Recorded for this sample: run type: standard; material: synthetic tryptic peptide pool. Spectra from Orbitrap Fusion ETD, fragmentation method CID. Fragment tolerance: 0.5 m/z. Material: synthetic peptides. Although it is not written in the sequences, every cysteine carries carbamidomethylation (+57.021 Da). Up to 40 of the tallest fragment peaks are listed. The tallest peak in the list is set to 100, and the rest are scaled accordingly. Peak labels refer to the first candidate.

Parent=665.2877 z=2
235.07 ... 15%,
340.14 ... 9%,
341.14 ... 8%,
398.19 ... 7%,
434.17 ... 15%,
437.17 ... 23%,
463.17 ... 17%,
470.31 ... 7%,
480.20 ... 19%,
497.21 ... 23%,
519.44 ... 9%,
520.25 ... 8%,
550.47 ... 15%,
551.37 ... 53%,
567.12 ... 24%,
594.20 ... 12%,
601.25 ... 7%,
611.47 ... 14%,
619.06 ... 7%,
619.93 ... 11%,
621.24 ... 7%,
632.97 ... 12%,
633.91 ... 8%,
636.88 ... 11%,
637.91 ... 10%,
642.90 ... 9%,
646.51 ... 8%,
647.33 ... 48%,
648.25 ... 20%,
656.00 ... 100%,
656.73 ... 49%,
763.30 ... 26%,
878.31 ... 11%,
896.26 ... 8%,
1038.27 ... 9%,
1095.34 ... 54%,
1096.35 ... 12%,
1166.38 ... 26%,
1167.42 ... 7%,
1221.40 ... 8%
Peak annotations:
434.17  y3
763.30  y6
1038.27  y8
1095.34  y9
1166.38  y10
235.07  b2
567.12  b5
896.26  b8
878.31  y7 or b8-H2O
656.00  p-H2O++
1096.35  y9 iso1
1167.42  y10 iso1
Best candidate: [Delta:H(2)C(2)]-HAGCDVTEMQR [likely]
Measured neutral mass: 1328.561 Da